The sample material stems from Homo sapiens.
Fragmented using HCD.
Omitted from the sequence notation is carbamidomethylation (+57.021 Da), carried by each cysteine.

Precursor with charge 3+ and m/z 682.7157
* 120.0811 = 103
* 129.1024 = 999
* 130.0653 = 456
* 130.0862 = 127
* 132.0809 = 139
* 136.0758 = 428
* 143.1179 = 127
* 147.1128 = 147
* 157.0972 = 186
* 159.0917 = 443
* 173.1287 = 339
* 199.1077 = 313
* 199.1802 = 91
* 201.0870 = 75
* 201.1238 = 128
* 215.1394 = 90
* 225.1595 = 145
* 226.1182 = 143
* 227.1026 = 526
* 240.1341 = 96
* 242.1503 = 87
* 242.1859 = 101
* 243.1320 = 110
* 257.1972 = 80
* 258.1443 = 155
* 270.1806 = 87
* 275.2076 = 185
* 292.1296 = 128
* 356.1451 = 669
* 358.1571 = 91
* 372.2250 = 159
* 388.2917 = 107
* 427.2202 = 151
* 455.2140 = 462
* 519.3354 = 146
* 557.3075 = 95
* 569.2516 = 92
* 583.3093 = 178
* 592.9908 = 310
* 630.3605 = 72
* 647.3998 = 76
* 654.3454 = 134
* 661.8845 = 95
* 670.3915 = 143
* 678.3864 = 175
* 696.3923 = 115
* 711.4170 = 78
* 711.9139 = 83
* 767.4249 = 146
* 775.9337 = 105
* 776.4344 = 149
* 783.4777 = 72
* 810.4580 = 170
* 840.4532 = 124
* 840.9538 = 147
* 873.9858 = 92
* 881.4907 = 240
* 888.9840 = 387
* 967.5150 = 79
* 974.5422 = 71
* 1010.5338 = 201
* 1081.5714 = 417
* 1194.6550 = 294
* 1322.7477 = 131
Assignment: VGLPEEVKIAEAYQMLKK
Confidence: 0.99
Modified residues: none
Elemental formula: C93H156N22O27S
Mass error: +1.1 ppm
Source protein: ADP-ribosylation factor-binding protein GGA1 (GGA1, Q9UJY5)
Precursor neutral mass: 2045.125 Da
Fragment ions: a2 = 129.1024, PEE internal = 356.1451, PE internal = 227.1026, PEEV internal = 455.2140, imm. Y = 136.0758, y9 = 1081.5714, y15^2 = 888.9840, PE-CO internal = 199.1077, y15^3 = 592.9908, y10 = 1194.6550, y7 = 881.4907, y8 = 1010.5338, b2 = 157.0972, y2 = 275.2076, PEEVK internal = 583.3093, y6 = 810.4580, y13^2 isotope = 776.4344, y1 = 147.1128, y14^2 isotope = 840.9538, y4 = 519.3354, y13-NH3^2 = 767.4249, y11 = 1322.7477, YQ internal = 292.1296, y1-NH3 = 130.0862, y14^2 = 840.4532, PEEVKI internal = 696.3923, y3 = 388.2917, y13^2 = 775.9337, a3 = 242.1859, y11^2 = 661.8845, b3 = 270.1806, y12^2 isotope = 711.9139, y2-H2O = 257.1972, y12^2 = 711.4170, AE internal = 201.0870, y5-NH3 = 630.3605